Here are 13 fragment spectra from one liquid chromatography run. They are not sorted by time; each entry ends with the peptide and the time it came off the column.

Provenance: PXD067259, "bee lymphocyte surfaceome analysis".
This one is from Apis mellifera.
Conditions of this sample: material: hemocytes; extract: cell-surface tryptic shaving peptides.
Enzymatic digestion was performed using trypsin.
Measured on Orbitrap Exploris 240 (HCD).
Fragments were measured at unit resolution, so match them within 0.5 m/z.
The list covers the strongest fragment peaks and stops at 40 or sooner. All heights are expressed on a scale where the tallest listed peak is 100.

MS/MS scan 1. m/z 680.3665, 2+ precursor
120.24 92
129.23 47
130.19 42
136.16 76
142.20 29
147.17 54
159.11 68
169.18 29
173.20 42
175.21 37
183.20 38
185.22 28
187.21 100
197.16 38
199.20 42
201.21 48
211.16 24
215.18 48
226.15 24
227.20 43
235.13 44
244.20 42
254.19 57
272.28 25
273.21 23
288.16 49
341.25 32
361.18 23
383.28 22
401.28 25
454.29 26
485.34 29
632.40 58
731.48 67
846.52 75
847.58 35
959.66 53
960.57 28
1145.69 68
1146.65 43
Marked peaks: 175.21 (y1) | 361.18 (y2) | 632.40 (y5) | 731.48 (y6) | 846.52 (y7) | 959.66 (y8) | 1145.69 (y10) | 215.18 (b2) | 272.28 (b3) | 401.28 (b4) | 197.16 (b2-H2O) | 254.19 (b3-H2O) | 383.28 (b4-H2O) | 187.21 (a2) | 244.20 (a3) | 159.11 (imm. W) | 847.58 (y7 isotope) | 960.57 (y8 isotope) | 1146.65 (y10 isotope)
Putative peptide: LTGELDVTAVWR (very strong)
RT (min): 40.8

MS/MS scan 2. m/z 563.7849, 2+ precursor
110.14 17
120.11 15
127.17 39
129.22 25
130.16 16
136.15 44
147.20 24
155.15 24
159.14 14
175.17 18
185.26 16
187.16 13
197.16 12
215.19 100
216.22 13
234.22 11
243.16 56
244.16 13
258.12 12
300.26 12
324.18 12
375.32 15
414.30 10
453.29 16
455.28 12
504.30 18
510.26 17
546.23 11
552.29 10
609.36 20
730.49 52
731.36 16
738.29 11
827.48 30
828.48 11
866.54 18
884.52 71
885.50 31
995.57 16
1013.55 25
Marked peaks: 147.20 (y1) | 375.32 (y3) | 504.30 (y4) | 730.49 (y6) | 827.48 (y7) | 414.30 (y7 2+) | 884.52 (y8) | 1013.55 (y9) | 243.16 (b2) | 300.26 (b3) | 129.22 (y1-H2O) | 258.12 (y2-H2O) | 866.54 (y8-H2O) | 995.57 (y9-H2O) | 215.19 (a2) | 731.36 (y6 isotope) | 828.48 (y7 isotope) | 885.50 (y8 isotope)
Putative peptide: IEGPPEEVEK (very strong)
RT (min): 11.8

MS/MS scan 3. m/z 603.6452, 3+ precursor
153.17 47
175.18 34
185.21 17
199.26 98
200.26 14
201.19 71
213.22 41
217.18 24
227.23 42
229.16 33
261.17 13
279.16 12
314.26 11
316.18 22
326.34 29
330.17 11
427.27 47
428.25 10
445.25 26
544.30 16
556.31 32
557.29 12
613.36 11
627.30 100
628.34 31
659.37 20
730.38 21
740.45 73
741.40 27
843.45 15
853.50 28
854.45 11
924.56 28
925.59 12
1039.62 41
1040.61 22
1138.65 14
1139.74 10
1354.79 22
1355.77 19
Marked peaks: 175.18 (y1) | 427.27 (y3) | 556.31 (y4) | 627.30 (y5) | 314.26 (y5 2+) | 740.45 (y6) | 853.50 (y7) | 924.56 (y8) | 1039.62 (y9) | 1138.65 (y10) | 1354.79 (y12) | 227.23 (b2) | 199.26 (a2) | 428.25 (y3 isotope) | 557.29 (y4 isotope) | 628.34 (y5 isotope) | 741.40 (y6 isotope) | 854.45 (y7 isotope) | 925.59 (y8 isotope) | 1040.61 (y9 isotope) | 1139.74 (y10 isotope) | 1355.77 (y12 isotope)
Putative peptide: ILPMSEVDALIAEHDR (very strong)
RT (min): 47.8

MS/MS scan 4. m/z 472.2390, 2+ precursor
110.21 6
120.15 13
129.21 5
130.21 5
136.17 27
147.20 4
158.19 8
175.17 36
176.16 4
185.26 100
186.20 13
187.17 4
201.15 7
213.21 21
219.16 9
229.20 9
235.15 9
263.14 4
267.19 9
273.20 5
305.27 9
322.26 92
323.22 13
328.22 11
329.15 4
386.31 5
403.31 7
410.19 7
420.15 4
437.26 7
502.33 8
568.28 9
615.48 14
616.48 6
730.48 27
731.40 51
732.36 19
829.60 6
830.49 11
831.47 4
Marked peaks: 175.17 (y1) | 322.26 (y2) | 437.26 (y3) | 568.28 (y4) | 731.40 (y5) | 830.49 (y6) | 213.21 (b2) | 158.19 (y1-NH3) | 305.27 (y2-NH3) | 420.15 (y3-NH3) | 185.26 (a2) | 120.15 (imm. F) | 136.17 (imm. Y) | 732.36 (y5 isotope) | 831.47 (y6 isotope)
Putative peptide: LVYMDFR (very strong)
RT (min): 28.3

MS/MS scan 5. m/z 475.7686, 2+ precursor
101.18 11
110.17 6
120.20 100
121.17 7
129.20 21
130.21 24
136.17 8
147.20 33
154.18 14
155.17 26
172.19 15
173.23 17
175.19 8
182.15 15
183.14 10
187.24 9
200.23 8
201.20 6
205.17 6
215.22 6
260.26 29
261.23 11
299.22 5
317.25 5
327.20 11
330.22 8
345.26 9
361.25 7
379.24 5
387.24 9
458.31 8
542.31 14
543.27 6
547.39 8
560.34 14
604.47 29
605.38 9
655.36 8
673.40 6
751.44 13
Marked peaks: 147.20 (y1) | 260.26 (y2) | 547.39 (y5) | 604.47 (y6) | 751.44 (y7) | 200.23 (b2) | 129.20 (y1-H2O) | 130.21 (y1-NH3) | 182.15 (b2-H2O) | 330.22 (b3-NH3) | 387.24 (b4-NH3) | 560.34 (b6-H2O) | 673.40 (b7-H2O) | 101.18 (a1) | 172.19 (a2) | 120.20 (imm. F) | 605.38 (y6 isotope)
Putative peptide: QAFGSSIIK (very strong)
RT (min): 19.5

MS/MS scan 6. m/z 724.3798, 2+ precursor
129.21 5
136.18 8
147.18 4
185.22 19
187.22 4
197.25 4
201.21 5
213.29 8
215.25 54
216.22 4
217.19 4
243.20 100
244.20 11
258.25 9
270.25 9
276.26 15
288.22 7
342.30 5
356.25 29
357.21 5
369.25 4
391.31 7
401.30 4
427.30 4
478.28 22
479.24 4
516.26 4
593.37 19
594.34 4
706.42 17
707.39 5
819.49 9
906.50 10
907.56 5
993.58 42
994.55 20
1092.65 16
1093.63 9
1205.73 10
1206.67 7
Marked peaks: 147.18 (y1) | 276.26 (y2) | 391.31 (y3) | 478.28 (y4) | 593.37 (y5) | 706.42 (y6) | 819.49 (y7) | 906.50 (y8) | 993.58 (y9) | 1092.65 (y10) | 1205.73 (y11) | 243.20 (b2) | 356.25 (b3) | 129.21 (y1-H2O) | 258.25 (y2-H2O) | 401.30 (y7-H2O 2+) | 215.25 (a2) | 427.30 (a4) | 357.21 (b3 isotope) | 479.24 (y4 isotope) | 594.34 (y5 isotope) | 707.39 (y6 isotope) | 907.56 (y8 isotope) | 994.55 (y9 isotope) | 1093.63 (y10 isotope) | 1206.67 (y11 isotope)
Putative peptide: LELVSSLLDSDEK (very strong)
RT (min): 41.9

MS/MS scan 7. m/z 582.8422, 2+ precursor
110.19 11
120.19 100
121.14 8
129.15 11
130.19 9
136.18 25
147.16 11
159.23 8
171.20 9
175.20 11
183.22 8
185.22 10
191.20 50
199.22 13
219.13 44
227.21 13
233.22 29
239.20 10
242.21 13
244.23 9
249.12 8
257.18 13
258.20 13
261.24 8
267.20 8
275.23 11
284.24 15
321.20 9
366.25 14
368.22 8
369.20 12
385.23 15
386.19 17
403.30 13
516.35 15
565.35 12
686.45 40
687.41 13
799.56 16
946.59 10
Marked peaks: 147.16 (y1) | 275.23 (y2) | 403.30 (y3) | 516.35 (y4) | 686.45 (y6) | 799.56 (y7) | 946.59 (y8) | 219.13 (b2) | 366.25 (b3) | 129.15 (y1-H2O) | 257.18 (y2-H2O) | 385.23 (y3-H2O) | 386.19 (y3-NH3) | 191.20 (a2) | 120.19 (imm. F) | 687.41 (y6 isotope)
Putative peptide: AFFIGLLQQK (very strong)
RT (min): 46.3

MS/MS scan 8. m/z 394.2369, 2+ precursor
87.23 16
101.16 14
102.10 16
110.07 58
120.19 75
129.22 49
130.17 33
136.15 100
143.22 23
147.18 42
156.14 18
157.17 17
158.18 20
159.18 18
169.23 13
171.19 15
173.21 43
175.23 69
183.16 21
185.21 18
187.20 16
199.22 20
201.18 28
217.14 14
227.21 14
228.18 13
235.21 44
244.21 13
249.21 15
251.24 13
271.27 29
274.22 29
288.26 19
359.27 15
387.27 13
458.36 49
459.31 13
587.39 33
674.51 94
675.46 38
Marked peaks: 175.23 (y1) | 288.26 (y2) | 458.36 (y4) | 587.39 (y5) | 674.51 (y6) | 201.18 (b2) | 387.27 (b4) | 158.18 (y1-NH3) | 271.27 (y2-NH3) | 183.16 (b2-H2O) | 173.21 (a2) | 359.27 (a4) | 459.31 (y4 isotope) | 675.46 (y6 isotope)
Putative peptide: ISEGILR (very strong)
RT (min): 14.4

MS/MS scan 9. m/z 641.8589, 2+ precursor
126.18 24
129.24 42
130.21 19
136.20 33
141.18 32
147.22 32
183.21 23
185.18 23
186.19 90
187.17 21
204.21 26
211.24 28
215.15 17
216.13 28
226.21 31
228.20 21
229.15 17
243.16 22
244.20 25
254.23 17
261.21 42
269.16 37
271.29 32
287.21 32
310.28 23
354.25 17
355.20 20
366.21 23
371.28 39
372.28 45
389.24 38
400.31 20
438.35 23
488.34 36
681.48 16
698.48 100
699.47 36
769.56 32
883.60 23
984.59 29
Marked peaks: 147.22 (y1) | 261.21 (y2) | 389.24 (y3) | 488.34 (y4) | 698.48 (y6) | 769.56 (y7) | 883.60 (y8) | 984.59 (y9) | 186.19 (b3) | 400.31 (b5) | 129.24 (y1-H2O) | 243.16 (y2-H2O) | 244.20 (y2-NH3) | 371.28 (y3-H2O) | 681.48 (y6-NH3) | 372.28 (a5 or y3-NH3) | 699.47 (y6 isotope)
Putative peptide: GGALTNAPLVQNK (very strong)
RT (min): 17.8

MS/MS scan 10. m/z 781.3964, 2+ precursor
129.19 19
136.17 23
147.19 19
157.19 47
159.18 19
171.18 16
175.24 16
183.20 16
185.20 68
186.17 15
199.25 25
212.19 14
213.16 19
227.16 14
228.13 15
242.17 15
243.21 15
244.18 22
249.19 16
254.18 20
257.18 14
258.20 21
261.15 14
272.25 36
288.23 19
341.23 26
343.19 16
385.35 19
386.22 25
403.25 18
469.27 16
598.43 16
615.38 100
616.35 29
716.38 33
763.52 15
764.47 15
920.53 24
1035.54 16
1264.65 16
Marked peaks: 147.19 (y1) | 403.25 (y3) | 615.38 (y5) | 716.38 (y6) | 920.53 (y8) | 1035.54 (y9) | 1264.65 (y12) | 185.20 (b2) | 129.19 (y1-H2O) | 257.18 (y2-H2O) | 258.20 (y2-NH3) | 385.35 (y3-H2O) | 386.22 (y3-NH3) | 598.43 (y5-NH3) | 157.19 (a2) | 616.35 (y5 isotope)
Putative peptide: LAIGTADGFTPDQQK (very strong)
RT (min): 26.3

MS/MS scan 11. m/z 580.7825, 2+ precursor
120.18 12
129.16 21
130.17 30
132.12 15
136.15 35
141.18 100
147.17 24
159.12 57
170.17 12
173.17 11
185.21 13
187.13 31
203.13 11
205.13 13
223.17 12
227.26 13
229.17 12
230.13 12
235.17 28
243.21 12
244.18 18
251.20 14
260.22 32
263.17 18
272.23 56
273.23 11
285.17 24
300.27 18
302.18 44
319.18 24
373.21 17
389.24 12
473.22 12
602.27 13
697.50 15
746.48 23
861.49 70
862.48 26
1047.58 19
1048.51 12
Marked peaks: 147.17 (y1) | 260.22 (y2) | 389.24 (y3) | 746.48 (y6) | 861.49 (y7) | 1047.58 (y8) | 300.27 (b2) | 129.16 (y1-H2O) | 130.17 (y1-NH3) | 243.21 (y2-NH3) | 272.23 (a2) | 159.12 (imm. W) | 862.48 (y7 isotope) | 1048.51 (y8 isotope)
Putative peptide: LWDNNEELK (very strong)
RT (min): 17.5

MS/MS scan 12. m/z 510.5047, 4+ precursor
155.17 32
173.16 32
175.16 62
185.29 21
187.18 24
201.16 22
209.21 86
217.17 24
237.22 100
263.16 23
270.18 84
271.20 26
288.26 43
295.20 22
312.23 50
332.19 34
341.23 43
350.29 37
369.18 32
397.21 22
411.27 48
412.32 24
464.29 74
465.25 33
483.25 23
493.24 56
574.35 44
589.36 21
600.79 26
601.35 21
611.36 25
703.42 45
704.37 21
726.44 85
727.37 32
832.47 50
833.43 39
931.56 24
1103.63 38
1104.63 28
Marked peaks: 175.16 (y1) | 312.23 (y2) | 411.27 (y3) | 574.35 (y4) | 703.42 (y5) | 832.47 (y6) | 931.56 (y7) | 1103.63 (y9) | 600.79 (y10 2+) | 237.22 (b2) | 350.29 (b3) | 464.29 (b4) | 611.36 (b5) | 726.44 (b6) | 295.20 (y2-NH3) | 209.21 (a2) | 704.37 (y5 isotope) | 727.37 (b6 isotope) | 1104.63 (y9 isotope)
Putative peptide: HVINFDLPGDVEEYVHR (very strong)
RT (min): 45.4

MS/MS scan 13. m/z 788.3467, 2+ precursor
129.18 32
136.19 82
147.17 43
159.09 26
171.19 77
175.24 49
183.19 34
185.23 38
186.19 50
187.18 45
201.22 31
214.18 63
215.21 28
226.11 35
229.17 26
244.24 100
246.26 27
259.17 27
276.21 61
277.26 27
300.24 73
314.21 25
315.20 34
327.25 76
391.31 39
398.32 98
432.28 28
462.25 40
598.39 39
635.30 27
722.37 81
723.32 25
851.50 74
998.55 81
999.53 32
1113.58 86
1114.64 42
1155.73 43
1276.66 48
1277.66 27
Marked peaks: 175.24 (y1) | 276.21 (y2) | 635.30 (y5) | 722.37 (y6) | 851.50 (y7) | 998.55 (y8) | 1113.58 (y9) | 1276.66 (y10) | 171.19 (b2) | 300.24 (b3) | 259.17 (y2-NH3) | 136.19 (imm. Y) | 723.32 (y6 isotope) | 999.53 (y8 isotope) | 1114.64 (y9 isotope) | 1277.66 (y10 isotope)
Putative peptide: LGEYDFESTEETR (very strong)
RT (min): 21.5